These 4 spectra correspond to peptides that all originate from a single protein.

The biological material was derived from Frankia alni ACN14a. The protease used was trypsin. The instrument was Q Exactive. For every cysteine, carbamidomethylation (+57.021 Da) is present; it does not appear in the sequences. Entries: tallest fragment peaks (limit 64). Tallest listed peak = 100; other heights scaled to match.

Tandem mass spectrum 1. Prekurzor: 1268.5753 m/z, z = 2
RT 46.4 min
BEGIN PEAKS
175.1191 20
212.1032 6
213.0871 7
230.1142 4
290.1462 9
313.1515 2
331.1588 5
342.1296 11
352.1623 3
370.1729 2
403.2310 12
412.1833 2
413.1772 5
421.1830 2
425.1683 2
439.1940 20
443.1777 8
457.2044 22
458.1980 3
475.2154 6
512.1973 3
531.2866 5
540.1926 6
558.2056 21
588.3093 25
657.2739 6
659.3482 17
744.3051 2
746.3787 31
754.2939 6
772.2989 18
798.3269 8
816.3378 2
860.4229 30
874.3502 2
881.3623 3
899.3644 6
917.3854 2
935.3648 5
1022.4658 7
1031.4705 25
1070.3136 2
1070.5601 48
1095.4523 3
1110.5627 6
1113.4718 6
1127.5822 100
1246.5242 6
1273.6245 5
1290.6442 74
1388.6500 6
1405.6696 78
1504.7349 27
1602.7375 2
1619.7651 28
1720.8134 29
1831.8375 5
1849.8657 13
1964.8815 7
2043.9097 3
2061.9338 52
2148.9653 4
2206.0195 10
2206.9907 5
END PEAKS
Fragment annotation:
| m/z | ion |
|---|---|
| 175.1191 | y(1) +R |
| 290.1462 | y(2) +D |
| 403.2310 | y(3) +L |
| 531.2866 | y(4) +Q |
| 588.3093 | y(5) +G |
| 659.3482 | y(6) +A |
| 746.3787 | y(7) +S |
| 860.4229 | y(8) +N |
| 1070.5601 | y(10) +PL |
| 1127.5822 | y(11) +G |
| 1290.6442 | y(12) +Y |
| 1405.6696 | y(13) +D |
| 1504.7349 | y(14) +V |
| 1619.7651 | y(15) +D |
| 1720.8134 | y(16) +T |
| 1849.8657 | y(17) +E |
| 1964.8815 | y(18) +D |
| 2061.9338 | y(19) +P |
| 1031.4705 | y(19)^2+ |
| 2148.9653 | y(20) +S |
| 230.1142 | b(3) +GTA |
| 331.1588 | b(4) +T |
| 475.2154 | b(6) +GS |
| 816.3378 | b(9) +PDE |
| 917.3854 | b(10) +T |
| 1110.5627 | y(11)-NH3 |
| 1273.6245 | y(12)-NH3 |
| 1388.6500 | y(13)-NH3 |
| 1602.7375 | y(15)-NH3 |
| 1831.8375 | y(17)-H2O |
| 2043.9097 | y(19)-H2O |
| 1022.4658 | y(19)-H2O^2+ |
| 212.1032 | b(3)-H2O |
| 313.1515 | b(4)-H2O |
| 370.1729 | b(5)-H2O |
| 457.2044 | b(6)-H2O |
| 798.3269 | b(9)-H2O |
| 1113.4718 | b(12)-H2O |
| 213.0871 | int PD |
| 342.1296 | int PDE |
| 443.1777 | int PDET |
| 558.2056 | int PDETD |
| 657.2739 | int PDETDV |
ID: GTATGSPDETDVDYGPLNSAGQLDR, probability 0.99

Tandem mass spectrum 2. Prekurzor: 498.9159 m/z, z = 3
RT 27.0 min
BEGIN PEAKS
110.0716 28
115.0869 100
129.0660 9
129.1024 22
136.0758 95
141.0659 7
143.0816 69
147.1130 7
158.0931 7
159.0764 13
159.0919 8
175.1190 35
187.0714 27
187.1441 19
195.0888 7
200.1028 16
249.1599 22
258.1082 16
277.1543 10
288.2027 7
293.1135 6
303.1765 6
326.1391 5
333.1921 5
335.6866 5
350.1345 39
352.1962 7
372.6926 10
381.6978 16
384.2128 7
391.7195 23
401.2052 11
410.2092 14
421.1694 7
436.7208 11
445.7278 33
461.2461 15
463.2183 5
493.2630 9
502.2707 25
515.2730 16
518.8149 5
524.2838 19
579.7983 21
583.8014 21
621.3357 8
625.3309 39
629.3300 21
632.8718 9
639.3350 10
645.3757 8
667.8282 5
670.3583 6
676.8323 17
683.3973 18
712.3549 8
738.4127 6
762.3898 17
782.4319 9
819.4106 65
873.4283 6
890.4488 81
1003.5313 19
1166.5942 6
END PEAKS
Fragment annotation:
| m/z | ion |
|---|---|
| 175.1190 | y(1) +R |
| 524.2838 | y(4) +SYV |
| 625.3309 | y(5) +T |
| 762.3898 | y(6) +H |
| 381.6978 | y(6)^2+ |
| 819.4106 | y(7) +G |
| 410.2092 | y(7)^2+ |
| 890.4488 | y(8) +A |
| 445.7278 | y(8)^2+ |
| 1003.5313 | y(9) +L |
| 502.2707 | y(9)^2+ |
| 1166.5942 | y(10) +Y |
| 583.8014 | y(10)^2+ |
| 676.8323 | y(12)^2+ +GE |
| 712.3549 | y(13)^2+ +A |
| 143.0816 | b(2) +AA |
| 200.1028 | b(3) +G |
| 158.0931 | y(1)-NH3 |
| 372.6926 | y(6)-H2O^2+ |
| 401.2052 | y(7)-H2O^2+ |
| 873.4283 | y(8)-NH3 |
| 436.7208 | y(8)-H2O^2+ |
| 493.2630 | y(9)-H2O^2+ |
| 667.8282 | y(12)-H2O^2+ |
| 115.0869 | a(2) |
| 129.0660 | int AG |
| 159.0764 | int GE-CO |
| 187.0714 | int GE |
| 195.0888 | int GH |
| 249.1599 | int YL-CO |
| 258.1082 | int AGE |
| 277.1543 | int YL |
| 293.1135 | int EY |
| 350.1345 | int GEY |
| 421.1694 | int AGEY |
| 463.2183 | int GEYL |
| 110.0716 | immonium H |
| 136.0758 | immonium Y |
ID: AAGEYLAGHTSYVR, probability 0.99

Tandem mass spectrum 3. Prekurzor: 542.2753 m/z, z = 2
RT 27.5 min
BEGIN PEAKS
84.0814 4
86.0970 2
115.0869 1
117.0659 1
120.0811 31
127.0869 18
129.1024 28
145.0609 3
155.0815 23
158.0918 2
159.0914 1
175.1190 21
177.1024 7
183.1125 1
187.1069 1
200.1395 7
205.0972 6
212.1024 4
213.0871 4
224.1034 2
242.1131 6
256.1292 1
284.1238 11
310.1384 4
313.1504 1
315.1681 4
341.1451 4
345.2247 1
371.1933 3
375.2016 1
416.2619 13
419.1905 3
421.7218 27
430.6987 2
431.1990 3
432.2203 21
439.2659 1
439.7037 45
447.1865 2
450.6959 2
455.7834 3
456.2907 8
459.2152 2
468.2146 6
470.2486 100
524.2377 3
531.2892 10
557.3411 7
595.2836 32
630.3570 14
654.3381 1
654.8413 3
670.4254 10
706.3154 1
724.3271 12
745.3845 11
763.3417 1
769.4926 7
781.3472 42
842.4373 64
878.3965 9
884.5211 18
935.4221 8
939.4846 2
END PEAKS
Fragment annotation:
| m/z | ion |
|---|---|
| 175.1190 | y(1) +R |
| 345.2247 | y(3) +AV |
| 416.2619 | y(4) +A |
| 531.2892 | y(5) +D |
| 630.3570 | y(6) +V |
| 745.3845 | y(7) +D |
| 842.4373 | y(8) +P |
| 421.7218 | y(8)^2+ |
| 939.4846 | y(9) +P |
| 470.2486 | y(9)^2+ |
| 145.0609 | b(2) +SG |
| 242.1131 | b(3) +P |
| 158.0918 | y(1)-NH3 |
| 224.1034 | b(3)-H2O |
| 117.0659 | a(2) |
| 310.1384 | int PPD |
| 524.2377 | int PPDVD |
ID: SGPPDVDAAVR, probability 0.99
Likely also present: FGPGEYGAER [z=2] - b(2) 205.0972, y(3) 375.2016, y(4) 432.2203, y(5) 595.2836, y(6) 724.3271, y(7) 781.3472, y(8) 878.3965, y(9) 935.4221

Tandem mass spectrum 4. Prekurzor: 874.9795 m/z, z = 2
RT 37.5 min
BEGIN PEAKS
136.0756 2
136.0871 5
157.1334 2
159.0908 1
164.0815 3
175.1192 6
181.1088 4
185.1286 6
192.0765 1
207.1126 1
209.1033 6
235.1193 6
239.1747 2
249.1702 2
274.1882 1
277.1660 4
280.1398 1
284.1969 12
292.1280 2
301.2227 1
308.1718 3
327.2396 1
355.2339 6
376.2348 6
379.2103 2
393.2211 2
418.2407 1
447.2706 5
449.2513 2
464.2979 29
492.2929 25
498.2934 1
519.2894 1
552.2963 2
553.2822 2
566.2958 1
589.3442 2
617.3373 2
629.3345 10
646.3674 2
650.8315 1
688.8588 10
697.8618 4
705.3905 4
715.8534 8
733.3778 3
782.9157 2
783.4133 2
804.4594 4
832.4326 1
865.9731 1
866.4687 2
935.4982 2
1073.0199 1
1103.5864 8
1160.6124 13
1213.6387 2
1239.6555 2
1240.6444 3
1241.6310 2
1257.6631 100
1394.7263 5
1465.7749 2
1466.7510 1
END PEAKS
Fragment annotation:
| m/z | ion |
|---|---|
| 175.1192 | y(1) +R |
| 274.1882 | y(2) +V |
| 418.2407 | y(4) +GS |
| 519.2894 | y(5) +T |
| 705.3905 | y(7) +SV |
| 804.4594 | y(8) +V |
| 935.4982 | y(9) +M |
| 1103.5864 | y(11) +PA |
| 552.2963 | y(11)^2+ |
| 1160.6124 | y(12) +G |
| 1257.6631 | y(13) +P |
| 629.3345 | y(13)^2+ |
| 1394.7263 | y(14) +H |
| 697.8618 | y(14)^2+ |
| 733.3778 | y(15)^2+ +A |
| 782.9157 | y(16)^2+ +V |
| 185.1286 | b(2) +AL |
| 284.1969 | b(3) +V |
| 355.2339 | b(4) +A |
| 492.2929 | b(5) +H |
| 589.3442 | b(6) +P |
| 646.3674 | b(7) +G |
| 1239.6555 | y(13)-H2O |
| 1240.6444 | y(13)-NH3 |
| 688.8588 | y(14)-H2O^2+ |
| 157.1334 | a(2) |
| 327.2396 | a(4) |
| 464.2979 | a(5) |
| 865.9731 | p-H2O^2+ |
| 866.4687 | p-NH3^2+ |
| 181.1088 | int AH-CO |
| 209.1033 | int AH |
| 235.1193 | int HP |
| 308.1718 | int VAH |
| 553.2822 | int PGPAMV |
| 783.4133 | y(16)^2+ M+1 |
ID: ALVAHPGPAMVSVTGSVR, probability 0.99

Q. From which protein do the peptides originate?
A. Aldehyde dehydrogenase (FRAAL6022, Q0RD28).

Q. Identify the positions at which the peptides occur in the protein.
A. SGPPDVDAAVR (39-49), AAGEYLAGHTSYVR (125-138), ALVAHPGPAMVSVTGSVR (212-229), GTATGSPDETDVDYGPLNSAGQLDR (308-332).

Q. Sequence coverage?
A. That is 68 of 476 residues, so 14%.